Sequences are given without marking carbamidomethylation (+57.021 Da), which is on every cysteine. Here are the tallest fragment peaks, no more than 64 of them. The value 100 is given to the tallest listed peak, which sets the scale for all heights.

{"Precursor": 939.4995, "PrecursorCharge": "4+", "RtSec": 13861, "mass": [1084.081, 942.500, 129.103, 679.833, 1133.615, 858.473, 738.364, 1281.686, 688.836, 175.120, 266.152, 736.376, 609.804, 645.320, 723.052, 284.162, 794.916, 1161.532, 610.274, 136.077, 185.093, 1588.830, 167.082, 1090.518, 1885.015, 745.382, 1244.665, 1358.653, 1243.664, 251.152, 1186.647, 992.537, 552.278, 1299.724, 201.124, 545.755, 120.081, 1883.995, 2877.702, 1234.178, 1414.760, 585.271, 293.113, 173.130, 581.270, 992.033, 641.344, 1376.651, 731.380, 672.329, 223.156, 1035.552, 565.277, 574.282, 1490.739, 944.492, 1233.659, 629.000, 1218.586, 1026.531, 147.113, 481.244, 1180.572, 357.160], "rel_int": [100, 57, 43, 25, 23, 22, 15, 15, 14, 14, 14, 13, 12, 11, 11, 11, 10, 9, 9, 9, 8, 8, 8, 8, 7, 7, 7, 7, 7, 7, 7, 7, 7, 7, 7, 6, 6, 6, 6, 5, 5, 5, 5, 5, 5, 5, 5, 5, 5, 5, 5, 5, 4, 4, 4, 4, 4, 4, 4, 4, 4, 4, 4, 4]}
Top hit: KPPSCPAPGPTGAASIVPSVPGMALDLSQIPTKELDR
Confidence: 90%
Chemical formula: C164H272N44O52S2
Theoretical neutral mass: 3753.9434 Da
Mass error: +6.8 ppm
Share of listed intensity explained: 70%
Backbone bonds with an ion: 15 of 36
From protein: 2'-5'-oligoadenylate synthase 3 (OAS3, Q9Y6K5)
Species: Homo sapiens
Observed mass: 3753.969 Da
Order not fixed by the main ion series: K1-A7, P8-G12, P21-L25, S28-I30, P31-D36
Interpreted peaks:
167.082 → int. PS-H2O
173.130 → int. SI-CO
175.120 → y1
185.093 → int. PS
201.124 → int. SI
266.152 → int. PAP
284.162 → int. VPS
357.160 → int. PGMA
481.244 → int. PGPTGA
565.277 → b12-H2O^2
574.282 → b12^2
585.271 → int. PGMALD
609.804 → b13^2
645.320 → b14^2
679.833 → b15-H2O^2
688.836 → b15^2
723.052 → y20^3
736.376 → b16-H2O^2
738.364 → b7
745.382 → b16^2
794.916 → b17^2
858.473 → y7
942.500 → y17^2
992.033 → y18^2
992.537 → y18^2 iso1
1035.552 → y19^2
1084.081 → y20^2
1133.615 → y21^2
1186.647 → y10
1218.586 → b13
1233.659 → y23^2
1299.724 → y11
1358.653 → b15-H2O
1376.651 → b15
1414.760 → y12
1588.830 → b17
1883.995 → y17

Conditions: The biological source of the sample is Homo sapiens. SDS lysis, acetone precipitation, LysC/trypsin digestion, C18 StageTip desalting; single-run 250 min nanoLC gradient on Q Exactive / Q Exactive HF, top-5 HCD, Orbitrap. Ions fragmented via HCD.